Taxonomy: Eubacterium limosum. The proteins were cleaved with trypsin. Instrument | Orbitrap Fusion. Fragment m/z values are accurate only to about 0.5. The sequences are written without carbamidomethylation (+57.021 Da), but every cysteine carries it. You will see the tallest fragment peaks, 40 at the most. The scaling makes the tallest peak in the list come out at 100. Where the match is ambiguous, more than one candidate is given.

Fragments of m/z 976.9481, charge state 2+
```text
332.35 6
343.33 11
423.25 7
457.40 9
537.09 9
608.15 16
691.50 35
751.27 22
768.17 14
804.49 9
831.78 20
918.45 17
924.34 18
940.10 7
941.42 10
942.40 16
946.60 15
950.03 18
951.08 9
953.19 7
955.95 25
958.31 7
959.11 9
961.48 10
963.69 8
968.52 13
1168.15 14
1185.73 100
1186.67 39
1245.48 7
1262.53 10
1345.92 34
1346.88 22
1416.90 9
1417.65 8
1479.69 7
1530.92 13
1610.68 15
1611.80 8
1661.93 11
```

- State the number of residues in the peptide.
  It has 17 residues.

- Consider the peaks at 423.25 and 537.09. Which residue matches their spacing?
  Spacing 113.84 -> asparagine (N), residue mass 114.04.

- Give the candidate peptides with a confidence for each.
  1) MCMNACPLGNISFNPVK, probability 99%

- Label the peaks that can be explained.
  343.33	y3+
423.25	b3+
457.40	y4+
537.09	b4+
608.15	b5+
691.50	y6+
751.27	b6-NH3+
768.17	b6+
804.49	y7+
831.78	y15++
918.45	y8+
961.48	b8-NH3+
1185.73	y11+
1186.67	y11+ iso1
1245.48	b11-NH3+
1262.53	b11+
1345.92	y12+
1346.88	y12+ iso1
1416.90	y13+
1479.69	b13-NH3+
1530.92	y14+
1610.68	b14+
1611.80	b14+ iso1
1661.93	y15+

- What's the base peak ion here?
  Peak at m/z 1185.73, assigned y11+: the last 11 residues (PLGNISFNPVK), charge 1+.

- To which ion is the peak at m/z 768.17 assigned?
  The ion observed at m/z 768.17 is b6+. It represents the first 6 residues (MCMNAC), charge 1+.